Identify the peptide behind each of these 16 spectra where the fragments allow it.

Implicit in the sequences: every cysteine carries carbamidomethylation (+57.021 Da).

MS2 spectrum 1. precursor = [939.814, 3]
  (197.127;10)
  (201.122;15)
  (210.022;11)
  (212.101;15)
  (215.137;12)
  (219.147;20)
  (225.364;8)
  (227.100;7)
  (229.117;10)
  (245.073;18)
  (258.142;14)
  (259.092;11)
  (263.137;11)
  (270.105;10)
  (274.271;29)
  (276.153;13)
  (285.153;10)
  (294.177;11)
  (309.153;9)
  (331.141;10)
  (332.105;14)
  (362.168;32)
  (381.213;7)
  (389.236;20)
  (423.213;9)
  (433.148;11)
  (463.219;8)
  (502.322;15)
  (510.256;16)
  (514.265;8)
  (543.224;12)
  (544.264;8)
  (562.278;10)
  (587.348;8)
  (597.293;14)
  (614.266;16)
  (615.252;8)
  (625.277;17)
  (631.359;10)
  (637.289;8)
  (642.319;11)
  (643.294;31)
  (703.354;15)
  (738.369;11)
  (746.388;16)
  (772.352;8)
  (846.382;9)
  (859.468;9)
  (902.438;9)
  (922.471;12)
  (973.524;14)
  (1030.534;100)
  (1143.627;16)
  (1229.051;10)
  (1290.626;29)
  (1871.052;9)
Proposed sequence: VFDLSLDEPLTSEDLIGNIDEILEK
Certainty: 90%
Bond coverage: 11 of 24 | Protein's organism: Mus musculus | Observed mass: 2816.420 Da
Peaks accounted for: y9+ (1030.534); b3+ (362.168); y3+ (389.236); a2+ (219.147); y10+ (1143.627); y6+ (746.388); y4+ (502.322); int SED (332.105); y8+ (973.524); y2-H2O+ (258.142); y2+ (276.153); y5+ (631.359); int IGN (285.153); b5+ (562.278); y7+ (859.468); int FDLS (463.219); b5-H2O+ (544.264)

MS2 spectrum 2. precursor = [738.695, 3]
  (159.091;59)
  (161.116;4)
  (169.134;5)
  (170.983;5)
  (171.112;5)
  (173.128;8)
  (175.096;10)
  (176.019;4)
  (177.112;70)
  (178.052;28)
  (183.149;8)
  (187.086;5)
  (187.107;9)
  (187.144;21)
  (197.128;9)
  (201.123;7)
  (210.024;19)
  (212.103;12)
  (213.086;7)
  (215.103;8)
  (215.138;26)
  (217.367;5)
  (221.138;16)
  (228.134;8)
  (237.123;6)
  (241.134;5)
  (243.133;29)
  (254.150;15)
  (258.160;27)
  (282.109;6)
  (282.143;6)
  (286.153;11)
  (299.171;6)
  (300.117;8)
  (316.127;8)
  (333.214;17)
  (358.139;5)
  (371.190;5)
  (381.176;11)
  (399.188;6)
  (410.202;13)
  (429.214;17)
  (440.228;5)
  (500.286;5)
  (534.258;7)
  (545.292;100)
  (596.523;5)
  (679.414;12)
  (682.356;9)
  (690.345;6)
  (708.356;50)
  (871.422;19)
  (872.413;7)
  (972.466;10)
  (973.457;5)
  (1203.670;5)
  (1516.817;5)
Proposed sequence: LEWVATISGGGGNTYYPDSVK
Certainty: 90%
Bond coverage: 7 of 20 | Protein's organism: Mus musculus | Observed mass: 2213.063 Da
Peaks accounted for: y5+ (545.292); imm W (159.091); y6+ (708.356); b2+ (243.133); int WV-CO (258.160); a2+ (215.138); y7+ (871.422); y3+ (333.214); b3+ (429.214); int WV (286.153); y8+ (972.466); int SV (187.107); b6-H2O+ (682.356); int IS-CO (173.128); int EW (316.127); int PDS (300.117); int IS (201.123); int PD (213.086); int PDSV (399.188); y6-H2O+ (690.345); int PDS-H2O (282.109); int VA (171.112)

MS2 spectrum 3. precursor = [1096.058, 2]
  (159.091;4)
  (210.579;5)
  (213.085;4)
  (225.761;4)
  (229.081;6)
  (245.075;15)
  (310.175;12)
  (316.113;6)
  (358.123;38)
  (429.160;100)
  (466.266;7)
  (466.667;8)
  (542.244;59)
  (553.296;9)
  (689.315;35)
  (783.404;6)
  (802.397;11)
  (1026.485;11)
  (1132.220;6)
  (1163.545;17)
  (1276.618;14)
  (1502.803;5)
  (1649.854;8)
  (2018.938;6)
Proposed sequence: (ac)-ADEALFLLLHNEMVSGVYK
Certainty: 99%
Bond coverage: 13 of 18 | Protein's organism: Mus musculus | Observed mass: 2190.101 Da
Peaks accounted for: b4+ (429.160); b5+ (542.244); b3+ (358.123); b6+ (689.315); y10+ (1163.545); int DE (245.075); y11+ (1276.618); y2+ (310.175); y9+ (1026.485); b7+ (802.397); y5+ (553.296); y14+ (1649.854); y4+ (466.266); y7+ (783.404); b2+ (229.081); int DEA (316.113); y13+ (1502.803)

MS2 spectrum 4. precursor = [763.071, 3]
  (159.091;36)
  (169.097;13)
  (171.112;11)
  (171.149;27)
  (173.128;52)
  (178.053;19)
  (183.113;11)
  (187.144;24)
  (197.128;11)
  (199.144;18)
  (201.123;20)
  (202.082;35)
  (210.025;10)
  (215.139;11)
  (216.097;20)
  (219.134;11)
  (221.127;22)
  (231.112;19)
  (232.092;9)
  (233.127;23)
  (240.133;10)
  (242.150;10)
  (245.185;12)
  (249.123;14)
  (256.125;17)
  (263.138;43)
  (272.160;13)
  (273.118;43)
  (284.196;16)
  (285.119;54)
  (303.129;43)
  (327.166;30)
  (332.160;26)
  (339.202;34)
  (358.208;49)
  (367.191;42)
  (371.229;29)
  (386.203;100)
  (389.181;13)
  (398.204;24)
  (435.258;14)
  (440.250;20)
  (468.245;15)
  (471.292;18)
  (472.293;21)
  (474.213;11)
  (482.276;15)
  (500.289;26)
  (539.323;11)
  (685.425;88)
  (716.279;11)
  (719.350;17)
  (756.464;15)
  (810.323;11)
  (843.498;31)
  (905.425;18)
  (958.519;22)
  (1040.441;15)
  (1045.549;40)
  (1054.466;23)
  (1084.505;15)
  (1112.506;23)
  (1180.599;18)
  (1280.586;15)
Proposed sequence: SNTLPTSVTVEISDSAPSAALVK
Certainty: 90%
Bond coverage: 7 of 22 | Protein's organism: Mus musculus | Observed mass: 2286.191 Da
Peaks accounted for: y7+ (685.425); b3-H2O+ (285.119); b3+ (303.129); y11+ (1045.549); b2+ (202.082); y9+ (843.498); int APSA (327.166); b4-H2O+ (398.204); y10+ (958.519); int PSAAL (440.250); int ALV (284.196); y8+ (756.464); int PSAALV (539.323)

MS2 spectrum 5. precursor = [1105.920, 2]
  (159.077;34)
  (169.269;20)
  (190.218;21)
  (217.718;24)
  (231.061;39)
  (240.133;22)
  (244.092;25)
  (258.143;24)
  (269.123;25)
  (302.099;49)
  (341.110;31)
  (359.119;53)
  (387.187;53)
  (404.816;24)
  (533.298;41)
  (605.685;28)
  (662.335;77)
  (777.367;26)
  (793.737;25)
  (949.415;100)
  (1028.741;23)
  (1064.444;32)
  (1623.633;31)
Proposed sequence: DDAGAGTADDEEDGDDEKEEK
Certainty: 90%
Bond coverage: 9 of 20 | Protein's organism: Mus musculus | Observed mass: 2209.825 Da
Peaks accounted for: y8+ (949.415); y5+ (662.335); y3-H2O+ (387.187); b4+ (359.119); b3+ (302.099); y4+ (533.298); b2+ (231.061); int GT (159.077); y9+ (1064.444); b4-H2O+ (341.110); y14+ (1623.633); y6+ (777.367); int DAG (244.092); y2-H2O+ (258.143)

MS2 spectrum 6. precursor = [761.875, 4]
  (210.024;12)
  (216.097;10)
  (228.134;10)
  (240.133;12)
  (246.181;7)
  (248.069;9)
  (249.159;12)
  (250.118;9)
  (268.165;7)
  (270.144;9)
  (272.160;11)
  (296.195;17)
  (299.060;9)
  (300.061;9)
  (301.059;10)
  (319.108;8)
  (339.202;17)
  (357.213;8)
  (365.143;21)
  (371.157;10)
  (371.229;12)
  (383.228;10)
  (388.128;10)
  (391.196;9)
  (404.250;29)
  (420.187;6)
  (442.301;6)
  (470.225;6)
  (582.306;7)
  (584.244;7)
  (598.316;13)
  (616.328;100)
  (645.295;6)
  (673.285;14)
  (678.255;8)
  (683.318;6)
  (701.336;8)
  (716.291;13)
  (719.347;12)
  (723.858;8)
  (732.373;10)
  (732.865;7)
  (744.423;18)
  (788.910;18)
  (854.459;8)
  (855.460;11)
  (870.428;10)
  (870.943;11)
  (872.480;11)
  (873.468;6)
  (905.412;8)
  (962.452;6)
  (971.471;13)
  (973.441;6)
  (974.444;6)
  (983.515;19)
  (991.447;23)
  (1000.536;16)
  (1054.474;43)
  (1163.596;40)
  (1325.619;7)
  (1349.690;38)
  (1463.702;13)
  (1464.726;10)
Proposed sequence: VTISCSASQGISNYLNWYQQKPDGTVK
Certainty: 99%
Bond coverage: 13 of 26 | Observed mass: 3043.471 Da
Peaks accounted for: y6+ (616.328); y10+ (1163.596); y11+ (1349.690); y4+ (404.250); b10+ (991.447); int SNY (365.143); y9-NH3+ (983.515); y13++ (788.910); y7+ (744.423); b3-H2O+ (296.195); y9+ (1000.536); y12+ (1463.702); y6-H2O+ (598.316); b7+ (719.347); y8+ (872.480); y8-NH3+ (855.460); int SQ (216.097); int LN (228.134); y14++ (870.428); y12++ (732.373); int PDGT (371.157); b4-H2O+ (383.228); int NYL (391.196); int SC (248.069); b7-H2O+ (701.336); y8-H2O+ (854.459); y12-NH3++ (723.858); int CSA (319.108); y10++ (582.306); y2+ (246.181); b10-H2O+ M+1 (974.444); y16-NH3++ (962.452); int YQQ (420.187); b10-H2O+ (973.441); int PDGTV (470.225)

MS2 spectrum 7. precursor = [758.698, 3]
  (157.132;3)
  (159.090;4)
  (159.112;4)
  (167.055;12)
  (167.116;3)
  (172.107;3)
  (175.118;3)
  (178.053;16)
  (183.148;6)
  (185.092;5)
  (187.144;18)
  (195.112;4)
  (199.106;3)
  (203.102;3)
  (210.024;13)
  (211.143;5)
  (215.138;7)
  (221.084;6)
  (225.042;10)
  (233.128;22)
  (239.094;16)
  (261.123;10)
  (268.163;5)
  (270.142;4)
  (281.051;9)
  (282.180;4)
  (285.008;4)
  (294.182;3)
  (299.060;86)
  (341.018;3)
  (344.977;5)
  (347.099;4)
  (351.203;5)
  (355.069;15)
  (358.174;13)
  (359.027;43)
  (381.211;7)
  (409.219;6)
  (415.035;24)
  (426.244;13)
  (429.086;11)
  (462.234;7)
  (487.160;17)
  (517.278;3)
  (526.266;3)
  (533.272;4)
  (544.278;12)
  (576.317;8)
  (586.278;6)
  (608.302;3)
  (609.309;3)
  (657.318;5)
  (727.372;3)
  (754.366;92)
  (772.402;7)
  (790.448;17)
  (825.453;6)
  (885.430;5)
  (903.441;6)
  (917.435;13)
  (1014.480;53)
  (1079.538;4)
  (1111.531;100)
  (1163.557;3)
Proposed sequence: QGPLTAGFMPYPPYPACPPGR
Certainty: 99%
Bond coverage: 10 of 20 | Protein's organism: Mus musculus | Observed mass: 2273.072 Da
Peaks accounted for: y10+ (1111.531); y7+ (754.366); y9+ (1014.480); int PYP (358.174); y8+ (917.435); y4+ (426.244); b8+ (772.402); b9+ (903.441); y5+ (586.278); y4-NH3+ (409.219); b9-H2O+ (885.430); y6+ (657.318); int PPYPA (526.266); y1+ (175.118); b7-NH3+ (608.302); b11+ (1163.557)

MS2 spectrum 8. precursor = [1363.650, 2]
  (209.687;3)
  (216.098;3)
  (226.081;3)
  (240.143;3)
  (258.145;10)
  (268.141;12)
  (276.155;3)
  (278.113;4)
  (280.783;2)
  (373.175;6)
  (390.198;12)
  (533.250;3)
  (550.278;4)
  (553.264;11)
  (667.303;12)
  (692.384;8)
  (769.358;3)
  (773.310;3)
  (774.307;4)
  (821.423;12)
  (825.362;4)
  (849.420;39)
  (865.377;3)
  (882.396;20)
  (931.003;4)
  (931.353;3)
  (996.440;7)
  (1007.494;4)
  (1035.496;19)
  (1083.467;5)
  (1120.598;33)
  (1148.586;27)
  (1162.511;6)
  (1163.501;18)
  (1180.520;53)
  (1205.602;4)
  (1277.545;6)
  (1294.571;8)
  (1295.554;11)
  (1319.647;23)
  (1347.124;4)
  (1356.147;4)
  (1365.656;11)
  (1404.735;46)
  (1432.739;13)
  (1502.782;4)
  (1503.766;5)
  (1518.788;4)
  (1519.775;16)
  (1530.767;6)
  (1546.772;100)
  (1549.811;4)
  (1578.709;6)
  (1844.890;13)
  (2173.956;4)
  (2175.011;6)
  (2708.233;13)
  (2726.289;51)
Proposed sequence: (pyro)-QRPGQGLEWIGNINPSNGGTNYNEK
Certainty: 99%
Bond coverage: 17 of 24 | Observed mass: 2725.285 Da
Peaks accounted for: b14+ (1546.772); y11+ (1180.520); precursor+ (2726.289); a13+ (1404.735); b8+ (849.420); b10+ (1148.586); b12+ (1319.647); y8+ (882.396); b9+ (1035.496); y11-NH3+ (1163.501); b13+ (1432.739); b17+ (1844.890); y5+ (667.303); b2+ (268.141); a8+ (821.423); y3+ (390.198); y4+ (553.264); y2-H2O+ (258.145); y12+ (1294.571); y9+ (996.440); y12-NH3+ (1277.545); y11-H2O+ (1162.511); y15+ (1578.709); y3-NH3+ (373.175); y10+ (1083.467); b11+ (1205.602); b5+ (550.278); y7+ (825.362); a14+ (1518.788); int NY (278.113); y8-NH3+ (865.377); y2+ (276.155); int TN (216.098); b5-NH3+ (533.250); a2+ (240.143)

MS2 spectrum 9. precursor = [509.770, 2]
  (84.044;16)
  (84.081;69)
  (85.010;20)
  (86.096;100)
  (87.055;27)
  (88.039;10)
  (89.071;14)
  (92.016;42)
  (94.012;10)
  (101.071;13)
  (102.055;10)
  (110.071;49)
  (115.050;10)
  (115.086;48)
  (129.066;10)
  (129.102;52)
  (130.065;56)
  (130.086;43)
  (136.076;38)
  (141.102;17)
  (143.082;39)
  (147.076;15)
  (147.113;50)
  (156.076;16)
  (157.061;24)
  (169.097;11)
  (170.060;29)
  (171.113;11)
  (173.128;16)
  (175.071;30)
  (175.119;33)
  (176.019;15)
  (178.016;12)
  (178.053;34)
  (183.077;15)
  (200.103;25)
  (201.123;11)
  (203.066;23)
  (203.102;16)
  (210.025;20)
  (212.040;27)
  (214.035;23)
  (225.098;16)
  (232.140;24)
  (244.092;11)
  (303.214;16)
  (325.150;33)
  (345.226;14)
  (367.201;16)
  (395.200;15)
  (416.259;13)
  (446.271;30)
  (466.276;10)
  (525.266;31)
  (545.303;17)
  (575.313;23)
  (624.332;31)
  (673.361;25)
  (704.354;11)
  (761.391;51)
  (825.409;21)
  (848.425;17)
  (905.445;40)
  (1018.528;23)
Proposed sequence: LGSHVGTGYK
Certainty: 99%
Bond coverage: 7 of 9 | Protein's organism: Mus musculus | Observed mass: 1017.525 Da
Peaks accounted for: imm L/I (86.096); imm K-NH3 (84.081); y1-H2O+ (129.102); y7+ (761.391); y1+ (147.113); imm H (110.071); y1-NH3+ (130.086); y9+ (905.445); imm Y (136.076); y6+ (624.332); y5+ (525.266); precursor+ (1018.528); y8+ (848.425); y3+ (367.201); b4+ (395.200); b2+ (171.113)

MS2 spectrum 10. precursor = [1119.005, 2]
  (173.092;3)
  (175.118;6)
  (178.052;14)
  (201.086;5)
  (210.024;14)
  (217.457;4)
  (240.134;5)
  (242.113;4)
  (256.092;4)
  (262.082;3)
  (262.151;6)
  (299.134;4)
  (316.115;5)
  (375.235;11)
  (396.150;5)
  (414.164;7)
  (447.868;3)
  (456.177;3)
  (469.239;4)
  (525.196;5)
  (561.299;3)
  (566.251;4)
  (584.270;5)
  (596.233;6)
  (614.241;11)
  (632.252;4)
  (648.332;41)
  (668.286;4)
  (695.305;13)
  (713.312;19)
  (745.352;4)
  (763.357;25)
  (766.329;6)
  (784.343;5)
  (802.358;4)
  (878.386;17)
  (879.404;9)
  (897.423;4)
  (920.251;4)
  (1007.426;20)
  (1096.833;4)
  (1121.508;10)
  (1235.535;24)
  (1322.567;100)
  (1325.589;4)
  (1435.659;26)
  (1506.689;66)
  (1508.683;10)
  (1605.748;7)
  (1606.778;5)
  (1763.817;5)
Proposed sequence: AEDGTGTVAISDIEDDSGELSR
Certainty: 99%
Bond coverage: 16 of 21 | Protein's organism: Mus musculus | Observed mass: 2235.995 Da
Peaks accounted for: y12+ (1322.567); y14+ (1506.689); y6+ (648.332); y13+ (1435.659); y7+ (763.357); y11+ (1235.535); y9+ (1007.426); b8-H2O+ (713.312); y8+ (878.386); y3+ (375.235); b7-H2O+ (614.241); y15+ (1605.748); y2+ (262.151); y1+ (175.118); b9-H2O+ (784.343); b2+ (201.086); y17+ (1763.817); b3+ (316.115); b10-H2O+ (897.423); b7+ (632.252); b9+ (802.358); y7-H2O+ (745.352); y5+ (561.299); b5-H2O+ (456.177); a2+ (173.092)

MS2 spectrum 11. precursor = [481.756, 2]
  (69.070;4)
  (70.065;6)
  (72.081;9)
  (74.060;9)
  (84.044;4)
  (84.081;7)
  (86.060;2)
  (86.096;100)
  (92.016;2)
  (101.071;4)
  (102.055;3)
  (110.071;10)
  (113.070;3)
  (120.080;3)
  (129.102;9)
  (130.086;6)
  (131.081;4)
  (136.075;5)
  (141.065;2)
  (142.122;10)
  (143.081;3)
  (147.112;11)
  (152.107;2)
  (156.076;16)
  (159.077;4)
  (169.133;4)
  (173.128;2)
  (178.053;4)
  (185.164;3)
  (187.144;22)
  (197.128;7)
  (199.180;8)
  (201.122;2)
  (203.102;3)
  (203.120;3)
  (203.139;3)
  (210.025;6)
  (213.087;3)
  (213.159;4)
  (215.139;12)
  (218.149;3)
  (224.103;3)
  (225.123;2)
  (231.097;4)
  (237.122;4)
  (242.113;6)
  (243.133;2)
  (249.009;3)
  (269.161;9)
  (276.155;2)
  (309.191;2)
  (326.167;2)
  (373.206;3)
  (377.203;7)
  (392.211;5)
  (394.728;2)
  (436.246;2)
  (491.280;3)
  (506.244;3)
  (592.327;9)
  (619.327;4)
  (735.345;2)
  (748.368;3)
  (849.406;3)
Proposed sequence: ITELETEK
Certainty: 99%
Bond coverage: 6 of 7 | Protein's organism: Mus musculus | Observed mass: 961.497 Da
Peaks accounted for: imm L/I (86.096); a2+ (187.144); b2+ (215.139); y1+ (147.112); y1-H2O+ (129.102); imm T (74.060); y3+ (377.203); imm K-NH3 (84.081); b2-H2O+ (197.128); y1-NH3+ (130.086); imm E-H2O (84.044); int TE (231.097); y5+ (619.327); int TE-H2O (213.087); y4+ (506.244); y6+ (748.368); imm E (102.055); int TE-CO (203.102); int EL (243.133); b3-H2O+ (326.167); int EL-H2O (225.123); y2+ (276.155)

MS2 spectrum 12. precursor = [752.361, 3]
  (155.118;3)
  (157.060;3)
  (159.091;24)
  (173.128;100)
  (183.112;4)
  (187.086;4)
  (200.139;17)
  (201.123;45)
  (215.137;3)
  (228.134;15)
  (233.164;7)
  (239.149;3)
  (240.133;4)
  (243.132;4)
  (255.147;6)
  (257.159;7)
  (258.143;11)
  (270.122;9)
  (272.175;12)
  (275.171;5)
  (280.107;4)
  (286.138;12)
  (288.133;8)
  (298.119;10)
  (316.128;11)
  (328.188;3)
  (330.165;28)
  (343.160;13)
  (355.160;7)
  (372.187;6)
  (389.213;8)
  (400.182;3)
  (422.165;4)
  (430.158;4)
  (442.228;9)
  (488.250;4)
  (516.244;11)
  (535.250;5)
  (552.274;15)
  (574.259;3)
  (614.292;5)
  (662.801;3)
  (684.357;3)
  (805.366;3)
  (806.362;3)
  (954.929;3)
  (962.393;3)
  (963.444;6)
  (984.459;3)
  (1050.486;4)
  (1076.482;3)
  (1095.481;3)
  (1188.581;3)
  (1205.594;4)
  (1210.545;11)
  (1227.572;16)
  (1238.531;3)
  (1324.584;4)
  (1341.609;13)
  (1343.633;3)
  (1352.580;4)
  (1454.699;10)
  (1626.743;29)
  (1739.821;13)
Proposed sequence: SLEWIGYINPNNGGTSYNQK
Certainty: 90%
Bond coverage: 7 of 19 | Observed mass: 2254.061 Da
Peaks accounted for: a2+ (173.128); b2+ (201.123); y15+ (1626.743); b3+ (330.165); imm W (159.091); int IN-CO (200.139); y4+ (552.274); int IN (228.134); y16+ (1739.821); y2-NH3+ (258.143); b4+ (516.244); int EW (316.128); int EW-H2O (298.119); int EW-CO (288.133); y3+ (389.213); y2-H2O+ (257.159); y3-NH3+ (372.187); y2+ (275.171); y4-NH3+ (535.250); a4+ (488.250); b2-H2O+ (183.112); int LE (243.132); int LE-CO (215.137); y15-NH3++ (805.366)

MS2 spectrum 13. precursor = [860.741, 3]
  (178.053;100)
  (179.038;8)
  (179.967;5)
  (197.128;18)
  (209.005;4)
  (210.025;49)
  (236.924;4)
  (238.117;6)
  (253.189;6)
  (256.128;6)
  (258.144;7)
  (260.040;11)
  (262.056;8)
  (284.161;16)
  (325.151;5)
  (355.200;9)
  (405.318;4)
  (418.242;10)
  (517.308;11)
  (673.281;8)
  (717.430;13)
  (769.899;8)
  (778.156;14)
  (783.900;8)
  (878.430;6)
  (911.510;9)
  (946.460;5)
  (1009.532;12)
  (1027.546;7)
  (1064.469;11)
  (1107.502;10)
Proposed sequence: AVPVSPSAVEEDEDEDGHTVVATAR
Certainty: 60%
Observed mass: 2579.201 Da
Peaks accounted for: y7+ (717.430); y5+ (517.308); y21++ (1107.502); y4+ (418.242); y9+ (911.510)

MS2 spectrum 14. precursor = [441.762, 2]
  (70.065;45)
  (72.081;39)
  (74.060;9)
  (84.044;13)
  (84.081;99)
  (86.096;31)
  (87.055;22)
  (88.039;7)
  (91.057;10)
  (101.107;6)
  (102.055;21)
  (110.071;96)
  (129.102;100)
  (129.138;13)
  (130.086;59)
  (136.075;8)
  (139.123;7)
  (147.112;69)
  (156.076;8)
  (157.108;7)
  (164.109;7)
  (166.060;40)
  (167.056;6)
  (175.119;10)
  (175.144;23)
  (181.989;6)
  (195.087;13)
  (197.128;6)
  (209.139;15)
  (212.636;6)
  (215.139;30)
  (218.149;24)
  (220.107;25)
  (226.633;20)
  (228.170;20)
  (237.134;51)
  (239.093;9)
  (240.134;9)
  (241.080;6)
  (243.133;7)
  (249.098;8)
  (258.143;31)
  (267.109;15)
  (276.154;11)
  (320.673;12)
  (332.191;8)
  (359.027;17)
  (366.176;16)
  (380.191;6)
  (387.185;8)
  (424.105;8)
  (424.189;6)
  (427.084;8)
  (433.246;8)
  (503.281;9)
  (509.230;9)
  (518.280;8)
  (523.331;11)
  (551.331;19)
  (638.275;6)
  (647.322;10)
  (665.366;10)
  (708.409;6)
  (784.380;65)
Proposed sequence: RTPPVNAK
Certainty: 95%
Bond coverage: 4 of 7 | Protein's organism: Mus musculus | Observed mass: 881.509 Da
Peaks accounted for: y1-H2O+ (129.102); imm K-NH3 (84.081); y1+ (147.112); y1-NH3+ (130.086); imm P (70.065); imm V (72.081); y2+ (218.149); imm N (87.055); b4++ (226.633); b5+ (551.331); a5+ (523.331); b6+ (665.366); imm T (74.060); y3+ (332.191); precursor-NH3++ (433.246); imm K (101.107); y7-H2O+ (708.409)

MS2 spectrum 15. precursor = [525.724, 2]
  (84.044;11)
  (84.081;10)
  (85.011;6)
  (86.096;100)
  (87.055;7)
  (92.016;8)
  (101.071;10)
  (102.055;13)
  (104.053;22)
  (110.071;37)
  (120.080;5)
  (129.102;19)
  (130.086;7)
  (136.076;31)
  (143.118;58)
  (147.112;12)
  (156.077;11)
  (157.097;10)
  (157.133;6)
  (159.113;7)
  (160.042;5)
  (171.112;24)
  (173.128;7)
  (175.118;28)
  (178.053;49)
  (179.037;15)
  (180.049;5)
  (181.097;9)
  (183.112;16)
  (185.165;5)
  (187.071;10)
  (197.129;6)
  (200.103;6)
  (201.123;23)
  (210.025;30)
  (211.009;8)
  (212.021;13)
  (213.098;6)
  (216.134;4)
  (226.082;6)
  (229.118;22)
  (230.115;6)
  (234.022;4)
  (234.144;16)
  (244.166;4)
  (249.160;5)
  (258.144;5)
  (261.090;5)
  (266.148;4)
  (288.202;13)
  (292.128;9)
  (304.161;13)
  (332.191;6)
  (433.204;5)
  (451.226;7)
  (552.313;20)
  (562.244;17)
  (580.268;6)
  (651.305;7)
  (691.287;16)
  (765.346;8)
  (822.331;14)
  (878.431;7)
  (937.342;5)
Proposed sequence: LDMEEEER
Certainty: 99%
Bond coverage: 6 of 7 | Protein's organism: Mus musculus | Observed mass: 1049.433 Da
Peaks accounted for: imm L/I (86.096); y1+ (175.118); a2+ (201.123); imm M (104.053); b2+ (229.118); y4+ (562.244); y5+ (691.287); y6+ (822.331); y2+ (304.161); imm E (102.055); imm E-H2O (84.044); y3+ (433.204)

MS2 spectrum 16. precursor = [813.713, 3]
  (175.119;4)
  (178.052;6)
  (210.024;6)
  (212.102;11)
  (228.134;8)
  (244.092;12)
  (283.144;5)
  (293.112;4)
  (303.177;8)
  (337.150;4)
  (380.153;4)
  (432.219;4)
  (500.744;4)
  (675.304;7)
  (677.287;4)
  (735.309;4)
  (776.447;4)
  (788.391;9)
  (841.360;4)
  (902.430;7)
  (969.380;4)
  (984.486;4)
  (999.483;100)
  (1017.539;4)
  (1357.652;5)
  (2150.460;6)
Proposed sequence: DQQSAFYEILNMPNLNEEQR
Certainty: 99%
Bond coverage: 10 of 19 | Protein's organism: Staphylococcus aureus | Observed mass: 2438.117 Da
Peaks accounted for: y8+ (999.483); b2+ (244.092); int PN (212.102); y6+ (788.391); int LN (228.134); y2+ (303.177); y7+ (902.430); y5+ (675.304); y11+ (1357.652); int YE (293.112); y3+ (432.219); y1+ (175.119); b6+ (677.287)

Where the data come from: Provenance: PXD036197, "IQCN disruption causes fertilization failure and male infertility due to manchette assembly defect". The biological material was derived from Mus musculus. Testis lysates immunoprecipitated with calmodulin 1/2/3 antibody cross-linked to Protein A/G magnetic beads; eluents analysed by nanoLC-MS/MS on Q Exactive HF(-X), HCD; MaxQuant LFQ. The sample was digested using trypsin. Acquisition was done on Q Exactive HF. Where isotope peaks gave a fragment's charge, it was converted to its singly charged m/z.